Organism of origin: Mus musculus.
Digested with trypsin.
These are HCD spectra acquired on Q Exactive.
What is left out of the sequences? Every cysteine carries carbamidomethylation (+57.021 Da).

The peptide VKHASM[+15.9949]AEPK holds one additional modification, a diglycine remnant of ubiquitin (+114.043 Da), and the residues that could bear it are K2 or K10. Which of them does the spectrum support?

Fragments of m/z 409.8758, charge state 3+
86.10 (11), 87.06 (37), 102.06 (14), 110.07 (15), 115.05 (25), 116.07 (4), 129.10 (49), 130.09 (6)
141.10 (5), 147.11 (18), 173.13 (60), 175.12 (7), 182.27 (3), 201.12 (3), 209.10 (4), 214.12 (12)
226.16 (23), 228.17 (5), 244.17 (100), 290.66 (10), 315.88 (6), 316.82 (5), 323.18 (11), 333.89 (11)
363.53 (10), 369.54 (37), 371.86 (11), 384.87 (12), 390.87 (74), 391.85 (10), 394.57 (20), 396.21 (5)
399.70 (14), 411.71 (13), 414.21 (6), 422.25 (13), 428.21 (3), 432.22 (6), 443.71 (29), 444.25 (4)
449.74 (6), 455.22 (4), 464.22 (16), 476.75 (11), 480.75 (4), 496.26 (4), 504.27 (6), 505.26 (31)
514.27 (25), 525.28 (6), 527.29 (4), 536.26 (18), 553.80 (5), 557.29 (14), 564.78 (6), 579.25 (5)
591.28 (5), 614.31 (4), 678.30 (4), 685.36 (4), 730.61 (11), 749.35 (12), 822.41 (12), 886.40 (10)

Placement on K2 fits y1 at 147.11, y2 at 244.17 and y8^2 at 443.71; placement on K10 does not. Result: site K2, VK[+114.0429]HASM[+15.9949]AEPK.

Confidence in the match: confident, 99%
Peak labels: y1 (147.11), y2 (244.17), y4 (444.25), y5 (591.28), y6 (678.30), y7 (749.35), y8 (886.40), y8^2 (443.71), y9^2 (564.78), b7^2 (428.21), y1-H2O (129.10), y1-NH3 (130.09), y2-H2O (226.16), y7-CH4SO (685.36), y8-CH4SO (822.41), y8-CH4SO^2 (411.71), p^2 (614.31), imm E (102.06), imm H (110.07)